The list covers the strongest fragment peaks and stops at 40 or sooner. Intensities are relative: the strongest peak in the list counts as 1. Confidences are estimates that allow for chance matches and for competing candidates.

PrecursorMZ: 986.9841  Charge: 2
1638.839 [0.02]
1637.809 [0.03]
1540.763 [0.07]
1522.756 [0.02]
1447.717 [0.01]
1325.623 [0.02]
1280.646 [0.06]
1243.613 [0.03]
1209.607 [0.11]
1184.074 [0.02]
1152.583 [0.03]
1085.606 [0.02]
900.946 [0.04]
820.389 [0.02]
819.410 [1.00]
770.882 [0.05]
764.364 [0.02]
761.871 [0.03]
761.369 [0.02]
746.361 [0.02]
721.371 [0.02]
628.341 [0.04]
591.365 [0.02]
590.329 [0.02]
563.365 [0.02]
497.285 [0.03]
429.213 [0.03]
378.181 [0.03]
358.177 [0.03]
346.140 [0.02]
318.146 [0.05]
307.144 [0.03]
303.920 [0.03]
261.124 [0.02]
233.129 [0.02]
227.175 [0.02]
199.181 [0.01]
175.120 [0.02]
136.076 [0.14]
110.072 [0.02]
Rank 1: ATYPPYAGGGGFLMSGSLAR 0.90
Molecular formula: C89H133N23O26S
Calculated mass: 1971.9513 Da
Matched intensity: 82%
Backbone bonds with an ion: 9 of 19
Protein match: UDP-GlcNAc:betaGal beta-1,3-N-acetylglucosaminyltransferase 7 (B3gnt7, Q8K0J2)
Position in protein: 288-307
Order not fixed by the main ion series: A1-T2, P5-Y6, G9-L13, S15-A19
Ions assigned:
1638.839 [0.02] <unassigned>
1637.809 [0.03] <y(17)>
1540.763 [0.07] <y(16)>
1522.756 [0.02] <y(16)-H2O>
1447.717 [0.01] <unassigned>
1325.623 [0.02] <unassigned>
1280.646 [0.06] <y(14)>
1243.613 [0.03] <unassigned>
1209.607 [0.11] <y(13)>
1184.074 [0.02] <unassigned>
1152.583 [0.03] <y(12)>
1085.606 [0.02] <unassigned>
900.946 [0.04] <y(18)^2>
820.389 [0.02] <unassigned>
819.410 [1.00] <y(17)^2>
770.882 [0.05] <y(16)^2>
764.364 [0.02] <b(7)>
761.871 [0.03] <y(16)-H2O^2>
761.369 [0.02] <unassigned>
746.361 [0.02] <b(7)-H2O>
721.371 [0.02] <y(7)>
628.341 [0.04] <unassigned>
591.365 [0.02] <unassigned>
590.329 [0.02] <y(6)>
563.365 [0.02] <unassigned>
497.285 [0.03] <unassigned>
429.213 [0.03] <PPYA internal>
378.181 [0.03] <unassigned>
358.177 [0.03] <YPP internal>
346.140 [0.02] <unassigned>
318.146 [0.05] <b(3)-H2O>
307.144 [0.03] <unassigned>
303.920 [0.03] <unassigned>
261.124 [0.02] <YP internal>
233.129 [0.02] <YP-CO internal>
227.175 [0.02] <unassigned>
199.181 [0.01] <unassigned>
175.120 [0.02] <y(1)>
136.076 [0.14] <immonium Y>
110.072 [0.02] <unassigned>

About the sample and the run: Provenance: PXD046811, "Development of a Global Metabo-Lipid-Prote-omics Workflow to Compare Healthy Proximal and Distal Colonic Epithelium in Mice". The analysed material came from Mus musculus. Sample conditions: genotype: wild type; health: healthy. The protein sample was treated with trypsin for digestion. Fragmentation: HCD; instrument: Q Exactive HF-X.